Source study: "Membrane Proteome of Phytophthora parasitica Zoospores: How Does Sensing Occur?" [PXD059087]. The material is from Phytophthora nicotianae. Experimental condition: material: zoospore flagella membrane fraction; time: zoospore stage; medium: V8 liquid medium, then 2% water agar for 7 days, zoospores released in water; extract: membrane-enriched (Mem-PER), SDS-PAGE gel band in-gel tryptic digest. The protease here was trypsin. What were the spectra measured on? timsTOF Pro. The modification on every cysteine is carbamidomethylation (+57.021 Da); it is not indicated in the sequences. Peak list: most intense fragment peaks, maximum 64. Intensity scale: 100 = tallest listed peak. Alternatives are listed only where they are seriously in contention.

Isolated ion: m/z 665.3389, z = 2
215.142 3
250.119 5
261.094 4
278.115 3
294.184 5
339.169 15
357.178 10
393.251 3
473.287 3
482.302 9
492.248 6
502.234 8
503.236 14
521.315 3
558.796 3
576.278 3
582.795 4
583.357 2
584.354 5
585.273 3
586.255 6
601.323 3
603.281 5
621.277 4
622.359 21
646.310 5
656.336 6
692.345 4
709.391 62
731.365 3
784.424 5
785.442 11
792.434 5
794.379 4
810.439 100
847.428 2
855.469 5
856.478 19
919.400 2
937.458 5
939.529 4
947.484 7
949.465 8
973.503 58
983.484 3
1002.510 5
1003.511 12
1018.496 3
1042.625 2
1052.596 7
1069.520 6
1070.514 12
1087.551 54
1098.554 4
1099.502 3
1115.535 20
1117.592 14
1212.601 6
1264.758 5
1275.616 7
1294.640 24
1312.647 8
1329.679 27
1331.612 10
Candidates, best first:
1. ELNYTSTQVFK - firm, 99%
Mods: none; Chemical formula: C60H92N14O20; Theoretical neutral mass: 1328.6612 Da; Intensity explained: 59%; Bond coverage: 8 of 10; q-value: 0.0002; Precursor neutral mass: 1328.663 Da
Marked peaks:
215.142 3 a2
250.119 5 internal NY-CO
261.094 4 unknown
278.115 3 internal NY
294.184 5 y2
339.169 15 b3-H2O
357.178 10 b3
393.251 3 y3
473.287 3 unknown
482.302 9 unknown
492.248 6 internal LNYT
502.234 8 b4-H2O
503.236 14 unknown
521.315 3 y4
558.796 3 unknown
576.278 3 unknown
582.795 4 unknown
583.357 2 unknown
584.354 5 unknown
585.273 3 unknown
586.255 6 unknown
601.323 3 unknown
603.281 5 b5-H2O
621.277 4 unknown
622.359 21 y5
646.310 5 unknown
656.336 6 precursor-H2O 2+
692.345 4 unknown
709.391 62 y6
731.365 3 unknown
784.424 5 unknown
785.442 11 unknown
792.434 5 y7-H2O
794.379 4 unknown
810.439 100 y7
847.428 2 unknown
855.469 5 unknown
856.478 19 unknown
919.400 2 unknown
937.458 5 unknown
939.529 4 unknown
947.484 7 unknown
949.465 8 unknown
973.503 58 y8
983.484 3 unknown
1002.510 5 unknown
1003.511 12 unknown
1018.496 3 b9-H2O
1042.625 2 unknown
1052.596 7 unknown
1069.520 6 unknown
1070.514 12 y9-NH3
1087.551 54 y9
1098.554 4 unknown
1099.502 3 unknown
1115.535 20 unknown
1117.592 14 unknown
1212.601 6 unknown
1264.758 5 unknown
1275.616 7 unknown
1294.640 24 unknown
1312.647 8 unknown
1329.679 27 precursor
1331.612 10 unknown